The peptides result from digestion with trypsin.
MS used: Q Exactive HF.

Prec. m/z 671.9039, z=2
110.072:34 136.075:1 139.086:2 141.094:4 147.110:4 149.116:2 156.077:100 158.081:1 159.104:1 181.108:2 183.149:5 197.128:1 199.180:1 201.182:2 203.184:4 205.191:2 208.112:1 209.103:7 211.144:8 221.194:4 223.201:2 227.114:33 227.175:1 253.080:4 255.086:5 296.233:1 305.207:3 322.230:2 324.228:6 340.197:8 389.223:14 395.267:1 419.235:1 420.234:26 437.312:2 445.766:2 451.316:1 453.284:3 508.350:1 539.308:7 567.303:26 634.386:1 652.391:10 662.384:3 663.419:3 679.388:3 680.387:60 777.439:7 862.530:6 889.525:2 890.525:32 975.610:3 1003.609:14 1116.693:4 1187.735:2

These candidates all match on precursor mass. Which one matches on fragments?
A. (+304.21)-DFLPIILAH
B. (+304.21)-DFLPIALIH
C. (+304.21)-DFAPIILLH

Final answer: A, (+304.21)-DFLPIILAH. Counting the matched b and y ions gives 13 for A, 9 for B and 4 for C.

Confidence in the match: near certain, 99%
Ion assignments: 156.077 -> y_1, 680.387 -> b_3, 110.072 -> immonium H, 227.114 -> y_2, 890.525 -> b_5, 567.303 -> b_2, 420.234 -> b_1, 1003.609 -> b_6, 652.391 -> a_3, 340.197 -> y_3, 211.144 -> int. LP, 539.308 -> a_2, 209.103 -> y_2-H2O, 777.439 -> b_4, 862.530 -> a_5, 324.228 -> int. LPI, 183.149 -> int. LP-CO, 1116.693 -> b_7, 663.419 -> y_6, 453.284 -> y_4, 662.384 -> b_3-H2O, 975.610 -> a_6, 437.312 -> int. LPII, 1187.735 -> b_8, 508.350 -> int. PIILA, 227.175 -> int. II, 199.180 -> int. II-CO